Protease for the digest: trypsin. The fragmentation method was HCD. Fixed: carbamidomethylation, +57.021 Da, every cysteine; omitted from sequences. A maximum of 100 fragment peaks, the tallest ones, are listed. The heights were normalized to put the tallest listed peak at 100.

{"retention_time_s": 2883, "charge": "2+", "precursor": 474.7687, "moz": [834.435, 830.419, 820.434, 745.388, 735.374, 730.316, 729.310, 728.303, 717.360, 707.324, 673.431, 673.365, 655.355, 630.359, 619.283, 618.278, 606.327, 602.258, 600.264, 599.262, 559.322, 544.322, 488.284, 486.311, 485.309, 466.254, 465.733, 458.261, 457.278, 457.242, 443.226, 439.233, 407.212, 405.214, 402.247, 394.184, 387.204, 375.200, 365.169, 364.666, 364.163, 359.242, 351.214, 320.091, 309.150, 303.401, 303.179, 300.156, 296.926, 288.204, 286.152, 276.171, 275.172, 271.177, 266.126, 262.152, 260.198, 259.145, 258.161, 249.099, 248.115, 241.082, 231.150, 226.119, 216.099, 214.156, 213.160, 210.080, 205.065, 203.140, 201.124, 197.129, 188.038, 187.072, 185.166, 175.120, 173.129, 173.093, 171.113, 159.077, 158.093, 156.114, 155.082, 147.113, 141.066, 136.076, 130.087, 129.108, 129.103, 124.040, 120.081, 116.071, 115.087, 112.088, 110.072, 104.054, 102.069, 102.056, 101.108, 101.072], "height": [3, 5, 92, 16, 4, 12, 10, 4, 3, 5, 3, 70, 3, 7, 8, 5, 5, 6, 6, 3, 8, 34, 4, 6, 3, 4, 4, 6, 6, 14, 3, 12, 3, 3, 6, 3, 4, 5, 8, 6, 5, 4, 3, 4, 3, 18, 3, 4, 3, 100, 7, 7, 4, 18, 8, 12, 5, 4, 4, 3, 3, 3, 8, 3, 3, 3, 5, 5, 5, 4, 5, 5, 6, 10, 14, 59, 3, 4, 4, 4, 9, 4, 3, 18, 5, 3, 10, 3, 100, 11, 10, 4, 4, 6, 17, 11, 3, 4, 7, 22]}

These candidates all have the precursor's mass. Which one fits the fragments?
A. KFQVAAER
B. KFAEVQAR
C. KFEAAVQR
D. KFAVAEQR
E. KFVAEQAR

Option C: KFEAAVQR. Matching b and y ions: 5 for A, 4 for B, 8 for C, 5 for D and 4 for E.

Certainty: firm
Fragment assignments:
| m/z | ion |
|---|---|
| 175.12 | y1 |
| 303.18 | y2 |
| 402.25 | y3 |
| 544.32 | y5 |
| 673.37 | y6 |
| 820.43 | y7 |
| 276.17 | b2 |
| 405.21 | b3 |
| 158.09 | y1-17 |
| 286.15 | y2-17 |
| 655.36 | y6-18 |
| 258.16 | b2-18 |
| 259.15 | b2-17 |
| 387.20 | b3-18 |
| 101.11 | a1 |
| 466.25 | precursor-17^2 |
| 101.07 | immonium Q |
| 102.06 | immonium E |
| 112.09 | immonium R-17 |
| 120.08 | immonium F |